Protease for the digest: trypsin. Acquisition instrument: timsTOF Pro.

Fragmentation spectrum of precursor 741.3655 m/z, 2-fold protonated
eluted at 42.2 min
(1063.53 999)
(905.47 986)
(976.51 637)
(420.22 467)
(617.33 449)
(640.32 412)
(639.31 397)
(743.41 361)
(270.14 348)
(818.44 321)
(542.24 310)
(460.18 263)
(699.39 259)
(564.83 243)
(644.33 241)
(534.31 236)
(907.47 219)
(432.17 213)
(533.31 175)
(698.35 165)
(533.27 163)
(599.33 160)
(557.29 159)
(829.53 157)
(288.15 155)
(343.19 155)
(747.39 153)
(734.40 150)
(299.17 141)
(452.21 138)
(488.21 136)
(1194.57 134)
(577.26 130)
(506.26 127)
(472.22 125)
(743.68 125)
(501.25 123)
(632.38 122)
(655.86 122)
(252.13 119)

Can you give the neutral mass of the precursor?
Subtract 1.00728 from the m/z and multiply the result by 2: 1480.716 Da.

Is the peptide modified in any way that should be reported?
No, nothing to report.

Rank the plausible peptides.
- VSTMSASADVLAMAK - 0.99

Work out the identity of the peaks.
270.14 -> b3-H2O | 288.15 -> b3 | 420.22 -> y4 | 488.21 -> b5-H2O | 533.31 -> y5 | 577.26 -> b6 | 632.38 -> y6 | 639.31 -> y13-H2O^2 | 747.39 -> y7 | 818.44 -> y8 | 905.47 -> y9 | 976.51 -> y10 | 1063.53 -> y11 | 1194.57 -> y12

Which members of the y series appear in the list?
y4, y5, y6, y7, y8, y9, y10, y11 and y12.

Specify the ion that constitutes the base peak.
m/z 1063.53 is identified as y11, representing the last 11 residues (SASADVLAMAK), charge 1+.

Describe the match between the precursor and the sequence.
Expected m/z 741.3706; deviation -6.8 ppm.